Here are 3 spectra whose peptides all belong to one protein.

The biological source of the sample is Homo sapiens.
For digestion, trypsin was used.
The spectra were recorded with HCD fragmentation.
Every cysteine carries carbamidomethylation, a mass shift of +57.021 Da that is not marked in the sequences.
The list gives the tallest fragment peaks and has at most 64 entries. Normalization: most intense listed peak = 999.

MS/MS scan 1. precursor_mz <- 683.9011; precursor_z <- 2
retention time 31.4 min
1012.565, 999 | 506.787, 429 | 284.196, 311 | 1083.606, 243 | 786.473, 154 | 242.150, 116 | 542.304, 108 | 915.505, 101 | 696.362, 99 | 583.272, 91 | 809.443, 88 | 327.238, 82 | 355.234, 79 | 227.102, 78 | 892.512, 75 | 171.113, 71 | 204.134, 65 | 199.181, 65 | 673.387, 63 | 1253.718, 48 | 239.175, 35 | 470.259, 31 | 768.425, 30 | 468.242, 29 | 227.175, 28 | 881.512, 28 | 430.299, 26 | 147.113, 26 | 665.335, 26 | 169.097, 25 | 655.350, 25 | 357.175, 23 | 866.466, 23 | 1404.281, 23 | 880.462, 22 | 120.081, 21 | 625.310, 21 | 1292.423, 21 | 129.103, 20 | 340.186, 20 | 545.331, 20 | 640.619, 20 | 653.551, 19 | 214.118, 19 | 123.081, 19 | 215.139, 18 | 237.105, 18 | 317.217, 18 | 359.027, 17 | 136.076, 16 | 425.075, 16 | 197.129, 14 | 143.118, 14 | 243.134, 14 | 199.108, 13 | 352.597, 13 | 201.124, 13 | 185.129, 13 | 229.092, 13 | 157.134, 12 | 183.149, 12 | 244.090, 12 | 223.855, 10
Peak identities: 147.113 y1 +K, 204.134 y2 +G, 317.217 y3 +L, 430.299 y4 +L, 545.331 y5 +D, 673.387 y6 +Q, 786.473 y7 +I, 915.505 y8 +Q[+0.9840], 1012.565 y9 +P, 506.787 y9²⁺, 1083.606 y10 +A, 542.304 y10²⁺, 1253.718 y12 +GI, 171.113 b2 +LG, 284.196 b3 +I, 355.234 b4 +A, 129.103 y1-H2O, 143.118 a2, 327.238 a4, 157.134 internal-IA-CO, 169.097 internal-AP, 185.129 internal-IA, 199.108 internal-PQ[+0.9840]-CO, 199.181 internal-LL-CO, 215.139 internal-Q[+0.9840]I-CO, 227.102 internal-PQ[+0.9840], 227.175 internal-LL, 242.150 internal-IQ, 243.134 internal-Q[+0.9840]I, 244.090 internal-QD, 340.186 internal-PQ[+0.9840]I, 357.175 internal-IQD, 468.242 internal-PQ[+0.9840]IQ, 470.259 internal-IQDL, 583.272 internal-PQ[+0.9840]IQD
First choice: LGIAPQ[+0.9840]IQDLLGK (99%)

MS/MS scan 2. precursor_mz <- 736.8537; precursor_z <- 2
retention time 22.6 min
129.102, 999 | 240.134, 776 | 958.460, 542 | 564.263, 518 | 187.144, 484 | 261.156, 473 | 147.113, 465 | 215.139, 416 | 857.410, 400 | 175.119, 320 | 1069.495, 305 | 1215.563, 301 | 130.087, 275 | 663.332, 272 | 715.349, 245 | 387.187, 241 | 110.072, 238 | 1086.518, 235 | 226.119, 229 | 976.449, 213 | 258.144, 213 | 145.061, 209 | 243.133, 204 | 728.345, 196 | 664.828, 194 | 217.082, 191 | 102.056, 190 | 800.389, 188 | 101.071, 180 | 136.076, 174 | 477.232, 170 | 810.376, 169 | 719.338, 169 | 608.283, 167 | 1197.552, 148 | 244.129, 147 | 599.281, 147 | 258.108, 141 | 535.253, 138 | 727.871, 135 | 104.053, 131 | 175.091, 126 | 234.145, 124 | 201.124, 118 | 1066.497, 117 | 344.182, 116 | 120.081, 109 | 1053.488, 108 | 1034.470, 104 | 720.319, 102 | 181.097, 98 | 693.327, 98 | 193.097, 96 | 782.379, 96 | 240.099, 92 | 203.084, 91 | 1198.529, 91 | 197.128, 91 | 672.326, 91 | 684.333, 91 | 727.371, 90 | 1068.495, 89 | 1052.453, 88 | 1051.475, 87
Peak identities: 147.113 y1 +K, 261.156 y2 +N, 477.232 y4 +SE, 564.263 y5 +S, 663.332 y6 +V, 800.389 y7 +H, 857.410 y8 +G, 958.460 y9 +T, 1086.518 y10 +Q, 1215.563 y11 +E, 608.283 y11²⁺, 664.828 y12²⁺ +L, 145.061 b1 +[+43.0058]-T, 258.144 b2 +L, 387.187 b3 +E, 810.376 b7, 129.102 y1-H2O, 130.087 y1-NH3, 244.129 y2-NH3, 782.379 y7-H2O, 1069.495 y10-NH3, 535.253 y10-NH3²⁺, 1197.552 y11-H2O, 1198.529 y11-NH3, 599.281 y11-H2O²⁺, 240.134 b2-H2O, 728.345 p-NH3²⁺, 215.139 internal-LE-CO, 217.082 internal-SE, 240.099 internal-EQ-H2O, 243.133 internal-LE, 258.108 internal-EQ, 101.071 imm Q, 102.056 imm E, 110.072 imm H
First choice: [+43.0058]-TLEQTGHVSSENK (99%)

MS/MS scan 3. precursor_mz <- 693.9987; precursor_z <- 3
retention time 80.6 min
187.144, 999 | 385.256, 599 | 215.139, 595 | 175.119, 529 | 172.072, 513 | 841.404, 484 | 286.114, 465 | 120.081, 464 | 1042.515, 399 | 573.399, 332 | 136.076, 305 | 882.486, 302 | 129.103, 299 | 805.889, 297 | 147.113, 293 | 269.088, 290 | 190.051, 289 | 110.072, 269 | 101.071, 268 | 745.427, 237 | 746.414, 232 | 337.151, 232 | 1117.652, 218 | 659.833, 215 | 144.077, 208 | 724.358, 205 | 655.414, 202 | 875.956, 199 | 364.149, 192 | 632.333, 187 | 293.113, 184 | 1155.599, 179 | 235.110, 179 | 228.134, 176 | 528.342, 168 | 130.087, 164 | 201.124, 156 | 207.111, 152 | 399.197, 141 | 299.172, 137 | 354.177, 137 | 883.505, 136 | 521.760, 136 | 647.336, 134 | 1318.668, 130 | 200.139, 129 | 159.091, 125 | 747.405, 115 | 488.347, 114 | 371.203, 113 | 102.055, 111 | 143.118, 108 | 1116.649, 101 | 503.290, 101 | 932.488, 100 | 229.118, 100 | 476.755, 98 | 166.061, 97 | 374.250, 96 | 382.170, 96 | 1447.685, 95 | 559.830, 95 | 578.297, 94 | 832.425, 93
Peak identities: 175.119 y1 +R, 374.250 y3 +AK, 503.290 y4 +E, 632.333 y5 +E, 745.427 y6 +L, 882.486 y7 +H, 1042.515 y8 +C, 521.760 y8²⁺, 1155.599 y9 +L, 578.297 y9²⁺, 1318.668 y10 +Y, 659.833 y10²⁺, 1447.685 y11 +E, 724.358 y11²⁺, 805.889 y12²⁺ +Y, 841.404 y13²⁺ +A, 172.072 b1 +[+43.0058]-Q, 286.114 b2 +N, 399.197 b3 +I, 269.088 b2-NH3, 382.170 b3-NH3, 144.077 a1, 371.203 a3, 200.139 internal-AK, 228.134 internal-NI, 293.113 internal-YE, 299.172 internal-NIA, 364.149 internal-AYE, 101.071 imm Q, 102.055 imm E, 110.072 imm H, 136.076 imm Y
First choice: [+43.0058]-QNIAYEYLCHLEEAKR (90%)

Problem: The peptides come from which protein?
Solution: Ras GTPase-activating-like protein IQGAP2 (IQGAP2, Q13576).